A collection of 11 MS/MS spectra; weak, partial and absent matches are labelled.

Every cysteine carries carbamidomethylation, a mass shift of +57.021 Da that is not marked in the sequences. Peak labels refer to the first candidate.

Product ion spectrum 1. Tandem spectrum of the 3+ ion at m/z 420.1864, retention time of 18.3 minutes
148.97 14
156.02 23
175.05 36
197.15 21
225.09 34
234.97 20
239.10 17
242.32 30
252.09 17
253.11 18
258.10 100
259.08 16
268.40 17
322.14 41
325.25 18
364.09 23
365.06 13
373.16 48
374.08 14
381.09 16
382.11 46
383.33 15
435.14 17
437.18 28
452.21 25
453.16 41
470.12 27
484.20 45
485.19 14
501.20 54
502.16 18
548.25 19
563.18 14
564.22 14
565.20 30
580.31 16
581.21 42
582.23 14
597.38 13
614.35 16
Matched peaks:
- 175.05: y1 +R
- 322.14: y2 +M(+15.99)
- 437.18: y3 +D
- 565.20: y4 +Q
- 253.11: b2 +N(+0.98)H
- 382.11: b3 +E
- 453.16: b4 +A
- 581.21: b5 +Q
- 364.09: b3-H2O
- 435.14: b4-H2O
- 225.09: a2
- 563.18: b5-H2O or y9-H2O++
- 582.23: b5 isotope
Putative peptide: N(+0.98)HEAQIQDM(+15.99)R
Confidence in the match: medium, 65%
Runners-up: NHEAQ(+0.98)IQDM(+15.99)R [very low, 30%]

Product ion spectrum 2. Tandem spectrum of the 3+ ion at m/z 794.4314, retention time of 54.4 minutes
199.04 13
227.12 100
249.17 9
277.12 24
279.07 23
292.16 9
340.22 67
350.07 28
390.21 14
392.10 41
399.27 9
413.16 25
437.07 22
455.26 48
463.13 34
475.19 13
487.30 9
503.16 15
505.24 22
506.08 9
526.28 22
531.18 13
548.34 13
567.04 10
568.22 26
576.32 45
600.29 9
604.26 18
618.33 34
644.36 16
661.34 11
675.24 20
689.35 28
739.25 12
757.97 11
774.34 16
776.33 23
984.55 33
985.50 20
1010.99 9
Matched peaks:
- 604.26: y7
- 675.24: y8 +A
- 774.34: y9 +V
- 984.55: y11 +PL
- 455.26: b9++
- 600.29: b12++ +TST
Putative peptide: VAQIQAQGITSTAQPLVAGTANGGK
Confidence in the match: fairly high, 90%
Modified residues: none | Monoisotopic mass: 2380.2710 Da | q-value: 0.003 | Peptide ends: one end was not made by the enzyme | Order not fixed by the main ion series: V1-I9, T10-T12, A13-Q14, P15-L16, G19-K25

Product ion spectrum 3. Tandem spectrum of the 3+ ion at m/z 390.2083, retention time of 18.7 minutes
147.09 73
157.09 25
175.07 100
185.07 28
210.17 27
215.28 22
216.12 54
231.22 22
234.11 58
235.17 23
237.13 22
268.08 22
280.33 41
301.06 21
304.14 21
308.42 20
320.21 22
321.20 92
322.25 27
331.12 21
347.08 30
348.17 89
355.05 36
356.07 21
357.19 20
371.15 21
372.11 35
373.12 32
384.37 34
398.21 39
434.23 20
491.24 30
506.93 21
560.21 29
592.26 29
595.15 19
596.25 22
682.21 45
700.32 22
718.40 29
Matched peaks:
- 175.07: y1 +R
- 304.14: y2 +Q(+0.98)
- 560.21: y4 +QQ
- 157.09: y1-H2O
- 234.11: b3-H2O
- 331.12: b4-H2O
- 384.37: precursor-H2O+++
Putative peptide: GPPPLFQQQ(+0.98)R
Confidence in the match: very low, 20%
Runners-up: GPPPLFQ(+0.98)QQR [very low, 5%]

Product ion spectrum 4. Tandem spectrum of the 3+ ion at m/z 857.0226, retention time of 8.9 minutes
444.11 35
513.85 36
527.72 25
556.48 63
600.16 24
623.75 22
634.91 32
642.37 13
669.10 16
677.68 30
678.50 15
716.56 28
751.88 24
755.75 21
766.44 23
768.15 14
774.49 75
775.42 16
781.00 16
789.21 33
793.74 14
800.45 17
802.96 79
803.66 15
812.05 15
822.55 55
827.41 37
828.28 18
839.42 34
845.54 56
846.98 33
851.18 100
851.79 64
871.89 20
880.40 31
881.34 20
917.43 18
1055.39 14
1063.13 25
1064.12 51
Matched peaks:
- 444.11: y5
- 766.44: y24+++
- 789.21: b8
- 917.43: b9 +Q
- 556.48: b11++ +HG
- 600.16: b12++ +S
- 527.72: b10++ or y11++
- 851.18: precursor-H2O+++
Putative peptide: SGQSSRGEQHGSSSGSSSSYGQHGSGS
Confidence in the match: low, 50%

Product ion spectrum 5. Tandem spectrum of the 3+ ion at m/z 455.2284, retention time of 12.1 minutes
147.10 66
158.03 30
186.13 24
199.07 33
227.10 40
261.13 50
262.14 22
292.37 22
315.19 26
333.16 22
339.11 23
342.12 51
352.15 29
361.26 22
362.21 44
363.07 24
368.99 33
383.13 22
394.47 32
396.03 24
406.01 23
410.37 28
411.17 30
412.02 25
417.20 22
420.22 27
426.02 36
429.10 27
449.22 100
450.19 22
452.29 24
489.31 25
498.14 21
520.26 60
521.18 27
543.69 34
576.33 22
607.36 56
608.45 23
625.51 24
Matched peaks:
- 147.10: y1 +K
- 261.13: y3 +GG
- 362.21: y4 +T
- 449.22: y5 +S
- 520.26: y6 +A
- 607.36: y7 +S
- 292.37: b5++
- 186.13: y2-H2O
- 450.19: y5 isotope
- 521.18: y6 isotope
- 608.45: y7 isotope
Putative peptide: IKPEN(+0.98)SSSASTGGK
Confidence in the match: fairly high, 90%
Modified residues: deamidation on N5 | Monoisotopic mass: 1362.6627 Da | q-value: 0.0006 | Order not fixed by the main ion series: I1-N5

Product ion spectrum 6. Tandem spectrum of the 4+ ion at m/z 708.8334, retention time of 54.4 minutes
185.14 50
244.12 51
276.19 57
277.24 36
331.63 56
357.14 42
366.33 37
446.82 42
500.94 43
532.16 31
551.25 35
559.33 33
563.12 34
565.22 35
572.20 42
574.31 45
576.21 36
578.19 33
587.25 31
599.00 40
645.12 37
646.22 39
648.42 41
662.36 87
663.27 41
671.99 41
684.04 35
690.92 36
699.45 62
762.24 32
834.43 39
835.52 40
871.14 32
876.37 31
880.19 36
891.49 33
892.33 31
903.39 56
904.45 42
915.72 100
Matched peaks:
- 276.19: y2 +TR
- 565.22: y5 +SSD
- 662.36: y6 +P
- 903.39: y9 +GPS
- 645.12: y13++
- 576.21: b5
- 880.19: b15++
- 915.72: b16++ +A
- 663.27: y6 isotope
Putative peptide: FEALDIEKAEHMETNAVGPSPSSDTR selected as M+1
Confidence in the match: medium, 80%
Runners-up: FEALDIEKAEHMETN(+0.98)AVGPSPSSDTR [very low, 10%]

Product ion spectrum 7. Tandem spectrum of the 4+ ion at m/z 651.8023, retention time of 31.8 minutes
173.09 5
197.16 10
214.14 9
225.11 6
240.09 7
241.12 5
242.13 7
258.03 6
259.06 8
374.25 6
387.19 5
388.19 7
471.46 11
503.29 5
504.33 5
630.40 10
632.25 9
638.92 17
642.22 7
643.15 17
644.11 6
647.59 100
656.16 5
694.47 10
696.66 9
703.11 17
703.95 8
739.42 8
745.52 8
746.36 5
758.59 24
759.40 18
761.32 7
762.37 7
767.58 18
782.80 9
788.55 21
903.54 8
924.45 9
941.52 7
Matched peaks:
- 374.25: y3 +ARK
- 503.29: y4 +E
- 632.25: y5 +E
- 761.32: y6 +E
- 638.92: y10++
- 703.11: y11++ +E
- 767.58: y12++ +Q
- 924.45: y15++ +NSL
- 745.52: y18+++ +EEK
- 788.55: y19+++ +E
- 242.13: b2 +QL
- 694.47: y11-H2O++
- 758.59: y12-H2O++
- 225.11: b2-NH3
- 941.52: b8-NH3
- 214.14: a2
- 647.59: precursor-H2O++++
Putative peptide: QLEEEKNSLQEQ(+0.98)QEEEEEARK
Confidence in the match: low, 45%
Runners-up: QLEEEKNSLQEQQ(+0.98)EEEEEARK [low, 40%]; QLEEEKNSLQ(+0.98)EQQEEEEEARK [very low, 5%]

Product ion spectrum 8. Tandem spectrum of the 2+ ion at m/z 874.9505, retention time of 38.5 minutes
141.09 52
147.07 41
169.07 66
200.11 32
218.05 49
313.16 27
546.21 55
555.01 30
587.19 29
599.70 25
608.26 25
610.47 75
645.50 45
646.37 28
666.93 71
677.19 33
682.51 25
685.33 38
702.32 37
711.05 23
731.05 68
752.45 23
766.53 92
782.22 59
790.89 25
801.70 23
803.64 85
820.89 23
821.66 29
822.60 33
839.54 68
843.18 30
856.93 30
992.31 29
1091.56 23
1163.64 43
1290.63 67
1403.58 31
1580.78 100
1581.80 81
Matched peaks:
- 147.07: y1 +Q
- 218.05: y2 +A
- 587.19: y5 +QIQ
- 1580.78: y16
- 790.89: y16++
- 839.54: y17++ +P
- 169.07: b2 +AP
- 992.31: b11
- 1091.56: b12 +V
- 546.21: b12++
- 1290.63: b14 +AQ
- 1403.58: b15 +I
- 702.32: b15++
- 766.53: b16++ +Q
- 200.11: y2-H2O
- 608.26: b7-H2O
- 141.09: a2
- 1581.80: y16 isotope
Putative peptide: APPSSSVTGAHVAQIQAQ
Confidence in the match: high, 99%
Modified residues: none | Monoisotopic mass: 1747.8853 Da | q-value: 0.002 | Peptide ends: one end was not made by the enzyme | Order not fixed by the main ion series: P3-H11

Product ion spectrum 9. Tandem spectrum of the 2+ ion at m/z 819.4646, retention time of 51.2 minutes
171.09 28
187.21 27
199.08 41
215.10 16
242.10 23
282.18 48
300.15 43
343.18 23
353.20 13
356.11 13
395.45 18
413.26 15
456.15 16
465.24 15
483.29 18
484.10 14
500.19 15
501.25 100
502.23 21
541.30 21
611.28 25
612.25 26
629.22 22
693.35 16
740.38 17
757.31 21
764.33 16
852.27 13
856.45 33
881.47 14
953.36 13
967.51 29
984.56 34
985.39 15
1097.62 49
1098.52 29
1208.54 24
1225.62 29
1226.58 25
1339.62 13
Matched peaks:
- 501.25: y4
- 629.22: y5 +Q
- 757.31: y6 +Q
- 856.45: y7 +V
- 984.56: y8 +Q
- 1097.62: y9 +L
- 1225.62: y10 +Q
- 199.08: b2 +VV
- 300.15: b3 +T
- 413.26: b4 +I
- 541.30: b5 +Q
- 881.47: b8 +LQV
- 483.29: y4-H2O
- 611.28: y5-H2O
- 612.25: y5-NH3
- 740.38: y6-NH3
- 967.51: y8-NH3
- 1208.54: y10-NH3
- 282.18: b3-H2O
- 171.09: a2
- 502.23: y4 isotope
- 985.39: y8 isotope
- 1098.52: y9 isotope
- 1226.58: y10 isotope
Putative peptide: VVTIQLQVQQPQQ(+0.98)K
Confidence in the match: medium, 65%
Runners-up: VVTIQLQVQQPQ(+0.98)QK [very low, 35%]

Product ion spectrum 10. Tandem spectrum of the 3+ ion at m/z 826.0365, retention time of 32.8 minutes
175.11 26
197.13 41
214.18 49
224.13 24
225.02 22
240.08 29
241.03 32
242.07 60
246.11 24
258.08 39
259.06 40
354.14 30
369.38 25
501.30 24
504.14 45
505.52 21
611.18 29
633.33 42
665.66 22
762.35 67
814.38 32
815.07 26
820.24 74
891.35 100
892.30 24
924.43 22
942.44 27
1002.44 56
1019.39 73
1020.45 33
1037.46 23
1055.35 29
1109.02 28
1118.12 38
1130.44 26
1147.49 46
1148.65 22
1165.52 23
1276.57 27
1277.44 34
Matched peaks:
- 175.11: y1 +R
- 246.11: y2 +A
- 504.14: y4 +EE
- 633.33: y5 +E
- 762.35: y6 +E
- 891.35: y7 +E
- 1019.39: y8 +Q
- 1147.49: y9 +Q
- 1276.57: y10 +E
- 924.43: y15++
- 1118.12: y18++ +EEE
- 242.07: b2 +QL
- 665.66: b11++
- 1002.44: y8-NH3
- 1130.44: y9-NH3
- 1109.02: y18-H2O++
- 1165.52: y19-H2O++
- 224.13: b2-H2O
- 354.14: b3-NH3
- 942.44: b8-NH3
- 214.18: a2
- 820.24: precursor-H2O+++
- 892.30: y7 isotope
- 1020.45: y8 isotope
- 1148.65: y9 isotope
Putative peptide: QLEEEKN(+0.98)SLQEQQEEEEEAR
Confidence in the match: fairly high, 90%
Modified residues: deamidation on N7 | Monoisotopic mass: 2475.0885 Da | Order not fixed by the main ion series: Q1-L2, K6-Q10

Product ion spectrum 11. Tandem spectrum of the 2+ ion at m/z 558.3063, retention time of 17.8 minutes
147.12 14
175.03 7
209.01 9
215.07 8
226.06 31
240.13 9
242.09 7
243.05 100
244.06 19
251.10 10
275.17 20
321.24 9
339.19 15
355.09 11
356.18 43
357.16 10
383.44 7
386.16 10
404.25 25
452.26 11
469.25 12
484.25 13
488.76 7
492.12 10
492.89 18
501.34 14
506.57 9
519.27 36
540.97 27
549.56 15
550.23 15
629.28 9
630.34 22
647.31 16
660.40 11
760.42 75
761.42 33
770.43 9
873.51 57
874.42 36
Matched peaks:
- 147.12: y1 +K
- 275.17: y2 +K
- 404.25: y3 +E
- 519.27: y4 +N(+0.98)
- 647.31: y5 +Q
- 760.42: y6 +L
- 873.51: y7 +I
- 243.05: b2 +NQ
- 356.18: b3 +I
- 469.25: b4 +L
- 386.16: y3-H2O
- 629.28: y5-H2O
- 630.34: y5-NH3
- 226.06: b2-NH3
- 339.19: b3-NH3
- 452.26: b4-NH3
- 215.07: a2
- 501.34: y8++ or y4-H2O
- 549.56: precursor-H2O++
- 357.16: b3 isotope
- 761.42: y6 isotope
- 874.42: y7 isotope
Putative peptide: NQILQN(+0.98)EKK
Confidence in the match: high, 98%
Modified residues: deamidation on N6 | Monoisotopic mass: 1114.5982 Da | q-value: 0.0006 | Order not fixed by the main ion series: N1-Q2

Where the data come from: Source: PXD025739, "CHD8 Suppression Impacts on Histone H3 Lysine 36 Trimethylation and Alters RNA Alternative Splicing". Species of origin: Homo sapiens. The study examines how suppression of the autism-associated chromatin remodeler CHD8 affects histone marks and alternative splicing in human iPSC-derived neural progenitors. The mass spectrometry part maps the CHD8 interactome by immunoprecipitating endogenous CHD8 from nuclear extracts with two independent antibodies (N- and C-terminal) against IgG controls, in biological replicates. Conditions of this sample: strain: iPSC-derived neural progenitor line GM8330-8; material: nuclear fraction; treatment: CHD8 immunoprecipitation (antibody NB100-60417, N-terminal); extract: co-immunoprecipitate, in-gel trypsin digest. Enzyme: trypsin. Fragment spectra were generated by HCD and measured on Orbitrap Fusion. Expect fragment mass errors of up to 0.5 m/z.